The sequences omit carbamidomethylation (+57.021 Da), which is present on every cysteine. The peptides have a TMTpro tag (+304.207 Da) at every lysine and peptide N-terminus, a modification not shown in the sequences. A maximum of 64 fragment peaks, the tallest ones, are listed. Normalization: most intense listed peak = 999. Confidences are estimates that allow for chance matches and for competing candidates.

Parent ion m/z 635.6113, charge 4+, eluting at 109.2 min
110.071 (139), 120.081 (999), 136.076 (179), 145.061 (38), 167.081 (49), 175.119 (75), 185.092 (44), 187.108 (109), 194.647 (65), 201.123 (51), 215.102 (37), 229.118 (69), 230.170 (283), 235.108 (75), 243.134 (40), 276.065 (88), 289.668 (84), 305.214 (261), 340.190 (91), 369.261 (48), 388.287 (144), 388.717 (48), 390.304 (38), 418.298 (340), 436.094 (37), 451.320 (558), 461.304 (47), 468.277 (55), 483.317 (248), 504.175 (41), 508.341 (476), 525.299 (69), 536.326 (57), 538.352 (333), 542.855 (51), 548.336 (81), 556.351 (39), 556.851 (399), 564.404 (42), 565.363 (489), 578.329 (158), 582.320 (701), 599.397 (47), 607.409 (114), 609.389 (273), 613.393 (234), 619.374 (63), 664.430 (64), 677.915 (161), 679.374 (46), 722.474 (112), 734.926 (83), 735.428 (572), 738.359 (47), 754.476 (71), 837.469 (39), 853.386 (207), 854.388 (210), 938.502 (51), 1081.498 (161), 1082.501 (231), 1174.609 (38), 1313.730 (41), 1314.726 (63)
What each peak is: imm F = 120.081 | b(7)++ = 735.428 | y(1) = 451.320 | y(2) = 565.363 | b(4)++ = 556.851 | intact tag = 305.214 | b(3)++ = 483.317 | b(5)++ = 613.393 | b(6)++ = 677.915 | y(2)-NH3 = 548.336 | y(3) = 664.430 | b(11)++ = 938.502 | b(1)++ = 369.261 | b(9)++ = 837.469
Sequence: KVEFLEDFGSDVNK
Confidence in the match: high, 99%
Mods: only the fixed ones
Calculated mass: 2538.4151 Da
Error: +0.4 ppm
Intensity explained: 41%
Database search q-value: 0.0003
Protein match: Pre-mRNA-processing factor 39 (PRPF39, Q86UA1)
Probably mixed in: YGGPPPDSVYSGQQPSVGTEIFVGK (5+, m/z 635.74): y(2) = 508.341 | b(2) = 525.299 | b(3) = 582.320 | y(3) = 607.409 | b(4) = 679.374 | y(4) = 754.476 | b(9) = 1174.609

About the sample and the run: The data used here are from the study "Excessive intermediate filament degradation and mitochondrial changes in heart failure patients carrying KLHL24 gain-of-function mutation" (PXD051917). Species of origin: Homo sapiens. Digestion was done with trypsin. The mass spectrometer used was Orbitrap Exploris 480, with HCD as the fragmentation method.